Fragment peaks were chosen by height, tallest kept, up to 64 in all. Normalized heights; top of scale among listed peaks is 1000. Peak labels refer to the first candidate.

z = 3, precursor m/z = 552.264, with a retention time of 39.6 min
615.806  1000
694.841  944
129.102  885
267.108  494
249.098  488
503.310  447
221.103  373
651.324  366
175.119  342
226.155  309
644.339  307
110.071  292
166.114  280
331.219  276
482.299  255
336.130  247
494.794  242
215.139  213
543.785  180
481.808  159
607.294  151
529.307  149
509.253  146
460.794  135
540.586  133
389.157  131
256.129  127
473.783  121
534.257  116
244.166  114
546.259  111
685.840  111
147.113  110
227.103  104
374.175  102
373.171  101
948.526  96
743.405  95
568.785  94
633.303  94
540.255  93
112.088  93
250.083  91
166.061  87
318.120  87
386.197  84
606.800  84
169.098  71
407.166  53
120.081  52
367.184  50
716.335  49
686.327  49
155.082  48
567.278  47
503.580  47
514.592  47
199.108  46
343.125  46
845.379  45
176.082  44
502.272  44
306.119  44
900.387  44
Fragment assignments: 110.071: immonium H, 112.088: immonium R-NH3, 166.114: y2^2+, 169.098: internal-AP, 175.119: y1, 249.098: b2-H2O, 256.129: internal-SAP, 267.108: b2, 331.219: y2, 336.130: b3-H2O, 367.184: y6^2+, 407.166: b4-H2O, 546.259: precursor-H2O^3+, 567.278: y10^2+, 606.800: y11-H2O^2+, 607.294: y11-NH3^2+, 615.806: y11^2+, 651.324: y12^2+, 685.840: y13-H2O^2+, 686.327: y13-NH3^2+, 694.841: y13^2+, 716.335: y6-NH3, 845.379: y7-NH3
Putative peptide: EHSAPASLEEASDRR
How sure: firm, 99%
Precursor neutral mass: 1653.770 Da

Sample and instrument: The proteins underwent trypsin digestion. Instrument of acquisition: Q Exactive.